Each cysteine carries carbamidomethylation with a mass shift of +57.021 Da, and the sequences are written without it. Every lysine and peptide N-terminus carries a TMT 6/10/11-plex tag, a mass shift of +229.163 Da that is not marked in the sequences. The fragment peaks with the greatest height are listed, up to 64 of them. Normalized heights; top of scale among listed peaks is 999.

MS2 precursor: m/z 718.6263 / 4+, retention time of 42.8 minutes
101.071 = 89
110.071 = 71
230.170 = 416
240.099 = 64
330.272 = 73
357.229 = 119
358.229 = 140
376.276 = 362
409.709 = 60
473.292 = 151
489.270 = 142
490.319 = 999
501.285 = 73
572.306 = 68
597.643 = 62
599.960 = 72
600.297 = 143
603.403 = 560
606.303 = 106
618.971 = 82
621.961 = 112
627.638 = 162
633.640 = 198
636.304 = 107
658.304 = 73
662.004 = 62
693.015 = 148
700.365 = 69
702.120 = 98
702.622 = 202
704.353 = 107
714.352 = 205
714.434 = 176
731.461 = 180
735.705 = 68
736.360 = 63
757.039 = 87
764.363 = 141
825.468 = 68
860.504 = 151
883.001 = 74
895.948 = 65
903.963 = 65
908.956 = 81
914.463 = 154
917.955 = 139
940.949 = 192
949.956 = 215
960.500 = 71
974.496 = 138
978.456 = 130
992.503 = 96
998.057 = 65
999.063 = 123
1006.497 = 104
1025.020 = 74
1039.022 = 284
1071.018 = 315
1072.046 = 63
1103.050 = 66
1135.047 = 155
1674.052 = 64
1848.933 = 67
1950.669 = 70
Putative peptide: QMM[+15.9949]QVDEHARPQTTLEQLNK [high]
PTMs: oxidation on M3; Chemical formula: C115[13C]8H205N33[15N]2O39S2; Monoisotopic mass: 2870.4784 Da; Bond coverage: 15 of 19; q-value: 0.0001; Protein match: Acetyl-CoA acyltransferase 2 (ACAA2, A0ABI7Y556); Protein's organism: Felis catus; Neutral mass: 2870.476 Da; Order not fixed by the main ion series: V5-D6, H8-A9, P11-T13
Explained peaks:
101.07 imm Q
110.07 imm H
230.17 tag ion
358.23 b1
376.28 y1
473.29 y2-NH3
489.27 b2
490.32 y2
572.31 b3-CH4SO
599.96 b13^3+
600.30 b13^3+ iso1
603.40 y3
633.64 b14^3+
636.30 b3
658.30 b9^2+
700.37 b4-CH4SO
702.62 p-CH4SO^4+
714.35 b16^3+
714.43 y4-NH3
731.46 y4
736.36 b10^2+
757.04 b17^3+
764.36 b4
860.50 y5
883.00 y13^2+
914.46 b6-CH4SO
940.95 b14-H2O^2+
949.96 b14^2+
978.46 b6
1006.50 b15^2+
1071.02 b16^2+
1135.05 b17^2+

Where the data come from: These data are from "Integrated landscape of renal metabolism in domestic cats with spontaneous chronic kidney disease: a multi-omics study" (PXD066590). The biological source of the sample is Felis catus. Conditions of this sample: material: kidney medulla. Protease: trypsin. Mass spectrometer: Orbitrap Fusion Lumos.